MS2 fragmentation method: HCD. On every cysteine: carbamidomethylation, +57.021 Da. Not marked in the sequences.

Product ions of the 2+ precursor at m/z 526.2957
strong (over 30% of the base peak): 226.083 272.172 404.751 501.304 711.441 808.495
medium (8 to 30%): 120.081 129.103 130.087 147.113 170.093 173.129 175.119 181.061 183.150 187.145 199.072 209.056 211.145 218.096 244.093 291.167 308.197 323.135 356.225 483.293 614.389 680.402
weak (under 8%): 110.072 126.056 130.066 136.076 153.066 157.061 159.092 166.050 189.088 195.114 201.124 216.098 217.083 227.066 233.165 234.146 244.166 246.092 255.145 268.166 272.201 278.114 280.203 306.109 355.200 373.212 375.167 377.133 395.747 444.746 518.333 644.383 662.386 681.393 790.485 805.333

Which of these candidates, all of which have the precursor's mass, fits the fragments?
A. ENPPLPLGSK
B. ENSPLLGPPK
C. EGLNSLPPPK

A fits best. b and y ions with a match: 10 for A, 5 for B and 2 for C.

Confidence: near certain
Peak annotations: 129.103 y1-18; 130.087 y1-17; 147.113 y1; 183.150 internal-PL-28; 195.114 internal-PP; 211.145 internal-PL; 216.098 a2; 226.083 b2-18; 227.066 b2-17; 234.146 y2; 244.093 b2; 268.166 internal-PLG; 291.167 y3; 308.197 internal-PPL; 323.135 b3-18; 355.200 internal-PLGS; 356.225 y7^2; 395.747 y8-18^2; 404.751 y8^2; 483.293 y5-18; 501.304 y5; 518.333 internal-PPLPL; 614.389 y6; 711.441 y7; 790.485 y8-18; 808.495 y8